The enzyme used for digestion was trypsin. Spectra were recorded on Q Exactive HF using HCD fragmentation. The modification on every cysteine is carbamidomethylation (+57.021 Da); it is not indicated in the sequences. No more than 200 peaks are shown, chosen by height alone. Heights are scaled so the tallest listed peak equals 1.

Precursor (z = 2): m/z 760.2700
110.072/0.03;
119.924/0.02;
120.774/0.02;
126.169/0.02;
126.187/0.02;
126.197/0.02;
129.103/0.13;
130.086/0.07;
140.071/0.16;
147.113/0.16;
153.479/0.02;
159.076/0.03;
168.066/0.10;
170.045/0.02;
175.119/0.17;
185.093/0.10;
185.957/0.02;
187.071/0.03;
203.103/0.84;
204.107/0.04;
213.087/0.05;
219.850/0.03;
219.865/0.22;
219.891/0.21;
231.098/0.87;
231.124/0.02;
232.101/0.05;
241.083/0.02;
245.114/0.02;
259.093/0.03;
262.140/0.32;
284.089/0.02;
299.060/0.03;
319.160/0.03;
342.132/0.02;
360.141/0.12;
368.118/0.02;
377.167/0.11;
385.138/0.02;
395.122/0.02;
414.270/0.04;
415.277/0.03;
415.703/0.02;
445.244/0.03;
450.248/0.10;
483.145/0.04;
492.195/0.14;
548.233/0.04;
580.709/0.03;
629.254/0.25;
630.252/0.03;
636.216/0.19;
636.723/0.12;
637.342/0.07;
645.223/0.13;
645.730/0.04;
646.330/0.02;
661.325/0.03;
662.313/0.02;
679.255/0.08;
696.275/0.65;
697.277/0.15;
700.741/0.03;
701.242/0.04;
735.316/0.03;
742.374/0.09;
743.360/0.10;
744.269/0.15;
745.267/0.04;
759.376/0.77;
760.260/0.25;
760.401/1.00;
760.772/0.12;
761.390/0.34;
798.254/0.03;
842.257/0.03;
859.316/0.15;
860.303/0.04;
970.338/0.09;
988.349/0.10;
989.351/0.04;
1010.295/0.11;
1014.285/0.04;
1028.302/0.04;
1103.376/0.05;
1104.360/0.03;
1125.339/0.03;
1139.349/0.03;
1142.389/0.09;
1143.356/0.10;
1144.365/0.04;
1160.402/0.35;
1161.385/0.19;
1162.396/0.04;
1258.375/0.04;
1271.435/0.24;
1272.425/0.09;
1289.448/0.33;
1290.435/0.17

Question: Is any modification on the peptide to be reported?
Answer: No modifications to list.

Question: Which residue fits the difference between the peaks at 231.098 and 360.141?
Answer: Delta = 129.043; match: glutamate (E) (residue mass 129.043).

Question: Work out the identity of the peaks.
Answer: 147.113 y1 +K, 262.140 y2 +D, 377.167 y3 +D, 492.195 y4 +D, 629.254 y5 +H, 744.269 y6 +D, 859.316 y7 +D, 988.349 y8 +E, 1103.376 y9 +D, 1160.402 y10 +G, 580.709 y10^2, 1289.448 y11 +E, 645.223 y11^2, 231.098 b2 +TE, 360.141 b3 +E, 1143.356 b10, 129.103 y1-H2O, 130.086 y1-NH3, 245.114 y2-NH3, 970.338 y8-H2O, 1142.389 y10-H2O, 1271.435 y11-H2O, 636.216 y11-H2O^2, 700.741 y12-H2O^2, 701.242 y12-NH3^2, 213.087 b2-H2O, 342.132 b3-H2O, 203.103 a2, 159.076 int(EG-CO), 187.071 int(EG), 241.083 int(EE-H2O), 259.093 int(EE), 368.118 int(DDH), 483.145 int(DDHD), 110.072 Imm-H, 204.107 a2 isotope, 232.101 b2 isotope, 630.252 y5 isotope, 636.723 y11-H2O^2 isotope, 645.730 y11^2 isotope, 745.267 y6 isotope, 989.351 y8 isotope, 1144.365 b10 isotope

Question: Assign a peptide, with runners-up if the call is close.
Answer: {"TEEGDEDDHDDDK": "99%"}

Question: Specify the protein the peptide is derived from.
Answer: Ciz1 zinc finger protein, isoform A (Ciz1, Q9VT61), residues 719 to 731.